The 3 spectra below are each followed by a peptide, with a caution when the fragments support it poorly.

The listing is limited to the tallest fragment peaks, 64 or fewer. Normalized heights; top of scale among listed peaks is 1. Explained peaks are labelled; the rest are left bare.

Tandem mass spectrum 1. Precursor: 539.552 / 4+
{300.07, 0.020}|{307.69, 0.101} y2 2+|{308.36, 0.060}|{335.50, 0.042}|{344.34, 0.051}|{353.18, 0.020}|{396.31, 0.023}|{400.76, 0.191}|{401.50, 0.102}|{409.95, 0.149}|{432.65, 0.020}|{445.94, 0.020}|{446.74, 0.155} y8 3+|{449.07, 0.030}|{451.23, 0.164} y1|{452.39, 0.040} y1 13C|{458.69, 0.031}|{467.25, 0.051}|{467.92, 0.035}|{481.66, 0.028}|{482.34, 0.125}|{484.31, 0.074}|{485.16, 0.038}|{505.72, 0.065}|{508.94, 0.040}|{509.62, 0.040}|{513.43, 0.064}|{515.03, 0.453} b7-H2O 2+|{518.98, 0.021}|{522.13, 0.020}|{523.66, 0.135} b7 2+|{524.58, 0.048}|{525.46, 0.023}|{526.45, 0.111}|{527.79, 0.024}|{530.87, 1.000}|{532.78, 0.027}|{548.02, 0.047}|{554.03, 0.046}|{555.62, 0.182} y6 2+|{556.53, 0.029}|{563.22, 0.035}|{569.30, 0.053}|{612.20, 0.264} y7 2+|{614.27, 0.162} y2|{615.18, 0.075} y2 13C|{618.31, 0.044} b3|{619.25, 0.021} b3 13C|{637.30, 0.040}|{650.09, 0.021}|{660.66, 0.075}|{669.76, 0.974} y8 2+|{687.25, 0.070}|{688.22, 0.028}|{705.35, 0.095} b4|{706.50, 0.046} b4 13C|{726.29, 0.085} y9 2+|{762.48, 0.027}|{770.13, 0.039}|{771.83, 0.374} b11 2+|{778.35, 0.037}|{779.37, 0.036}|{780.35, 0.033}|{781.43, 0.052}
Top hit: (tmtpro)-LLSSLDIDHN(deam)QYK(tmtpro)
Confidence in the match: about even
Lower-ranked matches: (tmtpro)-LLSSLDIDHNQ(deam)YK(tmtpro), about even
Positional isomers that this scan does not fully resolve.

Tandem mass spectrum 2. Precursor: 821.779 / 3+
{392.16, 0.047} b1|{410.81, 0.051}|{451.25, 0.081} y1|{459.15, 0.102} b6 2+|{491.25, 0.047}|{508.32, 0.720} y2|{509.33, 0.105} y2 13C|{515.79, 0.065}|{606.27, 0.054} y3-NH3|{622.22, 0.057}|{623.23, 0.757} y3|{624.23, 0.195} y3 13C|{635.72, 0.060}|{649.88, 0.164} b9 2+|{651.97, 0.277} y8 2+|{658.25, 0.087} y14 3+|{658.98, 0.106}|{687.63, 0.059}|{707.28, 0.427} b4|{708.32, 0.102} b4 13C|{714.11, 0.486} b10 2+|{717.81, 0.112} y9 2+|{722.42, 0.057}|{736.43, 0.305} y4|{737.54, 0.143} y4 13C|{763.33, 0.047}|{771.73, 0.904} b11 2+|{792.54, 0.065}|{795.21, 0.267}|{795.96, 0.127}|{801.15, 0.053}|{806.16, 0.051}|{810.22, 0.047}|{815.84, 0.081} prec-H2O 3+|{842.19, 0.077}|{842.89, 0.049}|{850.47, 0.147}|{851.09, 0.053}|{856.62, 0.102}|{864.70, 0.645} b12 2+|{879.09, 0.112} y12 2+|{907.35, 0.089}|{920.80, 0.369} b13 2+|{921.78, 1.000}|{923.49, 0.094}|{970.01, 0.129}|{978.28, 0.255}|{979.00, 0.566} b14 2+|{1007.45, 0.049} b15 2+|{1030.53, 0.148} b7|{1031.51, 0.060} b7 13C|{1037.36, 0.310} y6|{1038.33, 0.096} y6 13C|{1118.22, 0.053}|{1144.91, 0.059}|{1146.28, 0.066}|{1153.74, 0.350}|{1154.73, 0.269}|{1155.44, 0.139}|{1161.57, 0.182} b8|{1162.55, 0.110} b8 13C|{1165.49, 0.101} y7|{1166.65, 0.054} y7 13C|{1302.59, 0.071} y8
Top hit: (tmtpro)-SVSELPIMHQDWLN(deam)GK(tmtpro)
Confidence in the match: almost certain
Elemental formula: C98[13C]14H177N23[15N]4O32S

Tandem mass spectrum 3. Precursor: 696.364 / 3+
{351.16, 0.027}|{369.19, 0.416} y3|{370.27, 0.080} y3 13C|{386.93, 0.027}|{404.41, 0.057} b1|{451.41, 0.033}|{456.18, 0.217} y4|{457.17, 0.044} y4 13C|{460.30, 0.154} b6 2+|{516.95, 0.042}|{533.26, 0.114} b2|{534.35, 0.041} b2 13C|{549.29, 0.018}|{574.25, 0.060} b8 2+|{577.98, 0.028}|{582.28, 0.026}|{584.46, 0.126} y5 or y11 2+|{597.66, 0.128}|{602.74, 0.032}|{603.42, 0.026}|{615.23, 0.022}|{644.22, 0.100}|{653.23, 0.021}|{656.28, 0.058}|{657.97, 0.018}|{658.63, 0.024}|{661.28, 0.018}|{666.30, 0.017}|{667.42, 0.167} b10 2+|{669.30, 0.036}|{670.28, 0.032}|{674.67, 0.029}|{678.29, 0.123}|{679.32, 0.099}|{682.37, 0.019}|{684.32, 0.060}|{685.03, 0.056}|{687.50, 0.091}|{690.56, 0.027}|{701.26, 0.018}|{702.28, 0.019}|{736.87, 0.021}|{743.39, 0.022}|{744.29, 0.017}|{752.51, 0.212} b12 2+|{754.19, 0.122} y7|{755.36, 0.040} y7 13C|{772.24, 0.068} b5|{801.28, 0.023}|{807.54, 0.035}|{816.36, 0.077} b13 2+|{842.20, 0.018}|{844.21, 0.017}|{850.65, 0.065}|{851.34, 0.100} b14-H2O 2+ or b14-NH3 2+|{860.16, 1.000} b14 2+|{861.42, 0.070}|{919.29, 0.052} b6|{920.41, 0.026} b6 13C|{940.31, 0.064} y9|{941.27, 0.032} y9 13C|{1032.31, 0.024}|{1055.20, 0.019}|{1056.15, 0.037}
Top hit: (tmtpro)-VEPAAM(ox)LN(deam)GEGLQSPPR
Confidence in the match: almost certain
Elemental formula: C83[13C]7H148N22[15N]2O30S

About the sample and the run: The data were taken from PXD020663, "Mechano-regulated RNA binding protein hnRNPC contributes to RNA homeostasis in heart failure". The sample comes from Homo sapiens. FASP tryptic digestion, TMTpro 16-plex or TMT 10-plex labelling, basic reversed-phase prefractionation into 10 concatenated fractions, nanoLC on C18 Orbitrap Fusion Lumos, data-dependent SPS-MS3 reporter quantitation. The proteins were cleaved with trypsin. Fragmentation by CID; spectra measured on Orbitrap Fusion Lumos. The fragment scans are low resolution (about ±0.5 m/z).